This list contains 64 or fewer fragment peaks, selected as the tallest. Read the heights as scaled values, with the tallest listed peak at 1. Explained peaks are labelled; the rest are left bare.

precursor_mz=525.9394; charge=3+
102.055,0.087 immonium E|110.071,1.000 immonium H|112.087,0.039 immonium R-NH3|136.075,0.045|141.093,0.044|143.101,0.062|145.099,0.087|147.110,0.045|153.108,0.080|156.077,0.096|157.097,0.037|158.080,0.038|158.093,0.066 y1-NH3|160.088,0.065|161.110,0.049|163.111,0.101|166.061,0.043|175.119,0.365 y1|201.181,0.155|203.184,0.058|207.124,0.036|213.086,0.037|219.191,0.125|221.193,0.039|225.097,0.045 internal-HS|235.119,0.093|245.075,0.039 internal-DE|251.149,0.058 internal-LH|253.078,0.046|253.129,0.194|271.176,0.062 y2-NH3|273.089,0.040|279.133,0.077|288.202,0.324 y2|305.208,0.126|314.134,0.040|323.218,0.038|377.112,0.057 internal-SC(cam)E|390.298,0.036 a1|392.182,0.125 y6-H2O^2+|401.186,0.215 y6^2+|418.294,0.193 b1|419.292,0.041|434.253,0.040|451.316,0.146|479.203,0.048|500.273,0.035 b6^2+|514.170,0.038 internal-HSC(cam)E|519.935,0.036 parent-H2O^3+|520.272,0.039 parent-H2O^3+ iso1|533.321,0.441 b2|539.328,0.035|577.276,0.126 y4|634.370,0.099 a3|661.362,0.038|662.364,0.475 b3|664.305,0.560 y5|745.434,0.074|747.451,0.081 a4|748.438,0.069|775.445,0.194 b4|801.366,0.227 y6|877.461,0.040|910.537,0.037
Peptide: (itraq8)-LDELHSC(cam)EIR (prob. 99%)
Modifications: an iTRAQ 8-plex tag on the N-terminus and carbamidomethylation on C7 | Chemical formula: C59[13C]7H110N19[15N]O22S | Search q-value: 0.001 | Source protein: Pacifastin heavy chain (C7M84_006786, A0A423TE04) | Taxon: Penaeus vannamei | Precursor neutral mass: 1574.796 Da | Order not shown by the fragments: C7-E8

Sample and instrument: The specimen is from Penaeus vannamei. The sample: material: hepatopancreas; treatment: white spot syndrome virus infection; time: 12 h post infection. The protein sample was treated with trypsin for digestion. Which instrument? Q Exactive HF.